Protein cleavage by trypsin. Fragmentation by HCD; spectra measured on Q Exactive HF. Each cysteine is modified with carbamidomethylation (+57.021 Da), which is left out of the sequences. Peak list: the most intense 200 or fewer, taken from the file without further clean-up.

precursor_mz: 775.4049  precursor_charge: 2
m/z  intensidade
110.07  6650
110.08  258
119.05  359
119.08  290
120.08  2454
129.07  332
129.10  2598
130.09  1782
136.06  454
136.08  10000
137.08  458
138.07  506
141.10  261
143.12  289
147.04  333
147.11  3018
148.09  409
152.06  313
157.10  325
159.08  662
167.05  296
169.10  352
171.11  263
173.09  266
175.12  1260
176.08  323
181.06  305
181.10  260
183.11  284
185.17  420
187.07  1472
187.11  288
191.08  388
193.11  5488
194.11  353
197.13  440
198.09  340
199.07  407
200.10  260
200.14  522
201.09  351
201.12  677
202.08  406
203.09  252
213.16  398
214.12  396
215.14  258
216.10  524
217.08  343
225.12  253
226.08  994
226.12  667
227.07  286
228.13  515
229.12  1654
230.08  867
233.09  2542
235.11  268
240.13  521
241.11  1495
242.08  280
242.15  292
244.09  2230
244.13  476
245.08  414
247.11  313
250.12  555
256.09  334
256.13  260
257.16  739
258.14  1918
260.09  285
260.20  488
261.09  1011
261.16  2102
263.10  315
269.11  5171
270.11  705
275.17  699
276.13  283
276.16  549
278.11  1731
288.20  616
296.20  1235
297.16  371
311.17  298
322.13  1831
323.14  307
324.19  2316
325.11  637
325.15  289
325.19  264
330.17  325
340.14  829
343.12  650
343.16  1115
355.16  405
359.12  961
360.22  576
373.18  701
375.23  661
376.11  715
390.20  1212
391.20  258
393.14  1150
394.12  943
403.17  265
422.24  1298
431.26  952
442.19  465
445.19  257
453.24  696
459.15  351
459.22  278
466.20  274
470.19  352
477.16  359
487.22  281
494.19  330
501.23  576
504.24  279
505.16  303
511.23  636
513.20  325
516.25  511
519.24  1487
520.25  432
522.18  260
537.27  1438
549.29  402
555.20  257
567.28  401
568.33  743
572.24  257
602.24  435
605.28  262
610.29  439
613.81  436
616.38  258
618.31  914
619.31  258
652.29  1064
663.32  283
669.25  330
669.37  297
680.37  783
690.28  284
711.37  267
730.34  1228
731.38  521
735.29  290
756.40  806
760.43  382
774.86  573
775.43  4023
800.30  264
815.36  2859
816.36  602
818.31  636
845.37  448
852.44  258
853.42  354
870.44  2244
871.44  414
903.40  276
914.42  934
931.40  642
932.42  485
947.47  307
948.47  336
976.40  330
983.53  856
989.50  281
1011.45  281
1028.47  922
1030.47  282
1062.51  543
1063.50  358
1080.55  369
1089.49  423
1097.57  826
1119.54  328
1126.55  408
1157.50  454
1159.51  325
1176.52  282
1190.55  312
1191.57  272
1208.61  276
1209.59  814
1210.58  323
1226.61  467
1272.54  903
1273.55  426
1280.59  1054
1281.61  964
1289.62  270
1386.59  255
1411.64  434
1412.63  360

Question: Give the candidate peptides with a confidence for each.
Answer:
- (pyro)-QLVENINSTHAVNK (prob. 0.99)

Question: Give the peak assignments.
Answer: 110.07 [immonium H], 129.10 [y1-H2O], 130.09 [y1-NH3], 147.11 [y1], 197.13 [a2], 225.12 [b2], 244.13 [y2-NH3], 261.16 [y2], 296.20 [a3], 324.19 [b3], 325.15 [int(VEN-H2O)], 325.19 [b3 iso1], 343.16 [int(VEN)], 360.22 [y3], 431.26 [y4], 453.24 [b4], 549.29 [y10^2], 567.28 [b5], 568.33 [y5], 613.81 [y11^2], 669.37 [y6], 680.37 [b6], 711.37 [y13-NH3^2], 756.40 [y7], 852.44 [y8-H2O], 853.42 [y8-NH3], 870.44 [y8], 871.44 [y8 iso1], 983.53 [y9], 1080.55 [y10-NH3], 1097.57 [y10], 1119.54 [b10], 1208.61 [y11-H2O], 1209.59 [y11-NH3], 1210.58 [y11-NH3 iso1], 1226.61 [y11]
Likely also present: YNDENVYDDFQK/2 at m/z 775.33, with 275.17 [y2], 278.11 [b2], 393.14 [b3], 422.24 [y3], 537.27 [y4], 652.29 [y5], 735.29 [b6], 815.36 [y6], 914.42 [y7], 1028.47 [y8], 1272.54 [y10], 1386.59 [y11]